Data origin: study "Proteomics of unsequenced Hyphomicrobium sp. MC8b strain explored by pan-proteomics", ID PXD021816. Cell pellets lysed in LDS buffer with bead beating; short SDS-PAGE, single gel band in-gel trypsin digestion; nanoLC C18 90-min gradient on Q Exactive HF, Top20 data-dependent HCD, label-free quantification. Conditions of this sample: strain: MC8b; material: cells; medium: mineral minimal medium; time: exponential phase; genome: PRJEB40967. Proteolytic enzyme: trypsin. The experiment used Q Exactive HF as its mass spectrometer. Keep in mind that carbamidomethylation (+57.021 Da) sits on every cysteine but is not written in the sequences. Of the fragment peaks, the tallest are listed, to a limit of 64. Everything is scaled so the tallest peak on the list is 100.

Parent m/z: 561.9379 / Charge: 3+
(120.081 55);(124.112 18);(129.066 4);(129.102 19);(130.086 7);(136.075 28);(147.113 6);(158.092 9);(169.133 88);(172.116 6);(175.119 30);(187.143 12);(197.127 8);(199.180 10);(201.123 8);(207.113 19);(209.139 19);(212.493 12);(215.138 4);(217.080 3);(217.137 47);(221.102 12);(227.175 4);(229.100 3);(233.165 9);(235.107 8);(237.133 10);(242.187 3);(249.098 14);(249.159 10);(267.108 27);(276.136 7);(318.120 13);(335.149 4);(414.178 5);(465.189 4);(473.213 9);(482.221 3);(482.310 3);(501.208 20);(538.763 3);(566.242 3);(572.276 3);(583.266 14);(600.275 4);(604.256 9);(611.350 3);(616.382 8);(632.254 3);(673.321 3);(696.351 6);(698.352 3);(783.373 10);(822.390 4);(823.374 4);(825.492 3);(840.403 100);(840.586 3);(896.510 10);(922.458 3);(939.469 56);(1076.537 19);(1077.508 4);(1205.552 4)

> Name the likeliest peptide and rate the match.
IMSFEHVGSITFCR (near certain, 99%)

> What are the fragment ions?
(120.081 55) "imm F";(124.112 18) "?";(129.066 4) "?";(129.102 19) "?";(130.086 7) "?";(136.075 28) "?";(147.113 6) "?";(158.092 9) "y1-NH3";(169.133 88) "?";(172.116 6) "?";(175.119 30) "y1";(187.143 12) "internal-IT-CO";(197.127 8) "internal-IT-H2O";(199.180 10) "?";(201.123 8) "internal-SI";(207.113 19) "internal-SF-CO";(209.139 19) "internal-HV-CO";(212.493 12) "?";(215.138 4) "internal-IT";(217.080 3) "?";(217.137 47) "a2";(221.102 12) "?";(227.175 4) "?";(229.100 3) "?";(233.165 9) "?";(235.107 8) "internal-SF";(237.133 10) "internal-HV";(242.187 3) "?";(249.098 14) "internal-EH-H2O";(249.159 10) "?";(267.108 27) "internal-EH";(276.136 7) "?";(318.120 13) "y2-NH3";(335.149 4) "y2";(414.178 5) "internal-FEH";(465.189 4) "y3-NH3";(473.213 9) "?";(482.221 3) "y3";(482.310 3) "?";(501.208 20) "internal-SFEH";(538.763 3) "y9^2";(566.242 3) "y4-NH3";(572.276 3) "?";(583.266 14) "y4";(600.275 4) "?";(604.256 9) "?";(611.350 3) "?";(616.382 8) "?";(632.254 3) "?";(673.321 3) "?";(696.351 6) "y5";(698.352 3) "?";(783.373 10) "y6";(822.390 4) "y7-H2O";(823.374 4) "y7-NH3";(825.492 3) "?";(840.403 100) "y7";(840.586 3) "?";(896.510 10) "?";(922.458 3) "?";(939.469 56) "y8";(1076.537 19) "y9";(1077.508 4) "?";(1205.552 4) "?"

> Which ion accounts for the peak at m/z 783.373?
m/z 783.373: y6, the last 6 residues (SITFCR), charge 1+.